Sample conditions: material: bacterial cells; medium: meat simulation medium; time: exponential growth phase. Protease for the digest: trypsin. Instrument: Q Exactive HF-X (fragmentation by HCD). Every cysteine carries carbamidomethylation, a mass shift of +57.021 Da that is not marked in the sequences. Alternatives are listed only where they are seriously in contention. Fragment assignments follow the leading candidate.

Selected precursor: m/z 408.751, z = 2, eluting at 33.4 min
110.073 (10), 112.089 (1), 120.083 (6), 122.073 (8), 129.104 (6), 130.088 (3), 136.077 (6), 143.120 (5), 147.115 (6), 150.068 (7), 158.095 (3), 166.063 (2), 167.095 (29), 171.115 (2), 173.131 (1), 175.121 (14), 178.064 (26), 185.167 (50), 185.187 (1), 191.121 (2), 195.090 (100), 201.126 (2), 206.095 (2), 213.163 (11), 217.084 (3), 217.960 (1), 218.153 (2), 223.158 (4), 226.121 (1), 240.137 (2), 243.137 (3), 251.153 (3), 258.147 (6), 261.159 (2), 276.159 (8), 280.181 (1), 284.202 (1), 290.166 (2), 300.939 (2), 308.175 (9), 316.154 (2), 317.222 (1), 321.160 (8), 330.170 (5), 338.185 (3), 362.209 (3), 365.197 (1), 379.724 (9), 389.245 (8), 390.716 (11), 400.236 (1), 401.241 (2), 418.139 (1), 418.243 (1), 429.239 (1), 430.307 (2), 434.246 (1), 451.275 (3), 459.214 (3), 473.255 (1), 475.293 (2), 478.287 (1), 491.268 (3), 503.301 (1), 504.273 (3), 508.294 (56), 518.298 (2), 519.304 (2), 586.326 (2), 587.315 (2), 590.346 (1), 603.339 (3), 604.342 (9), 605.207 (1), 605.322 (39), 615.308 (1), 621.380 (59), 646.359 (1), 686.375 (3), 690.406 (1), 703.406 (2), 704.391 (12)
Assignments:
ion	m/z
y1	147.115
y2	261.159
y3	362.209
y4	475.293
y5	604.342
y6	703.406
b2	213.163
y1-H2O	129.104
y1-NH3	130.088
y5-H2O	586.326
y5-NH3	587.315
y6-NH3	686.375
a2	185.167
p-NH3²⁺	400.236
Leading candidate: LVELTNK - 99%
PTMs: none
Molecular formula: C36H65N9O12
Calculated mass: 815.4753 Da
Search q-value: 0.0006
Protein: DUF488 domain-containing protein (CKN69_05460, A0A4R9CI11)
Protein positions: 81-87
Organism: Carnobacterium divergens
Measured neutral mass: 815.487 Da
Order taken from the database: none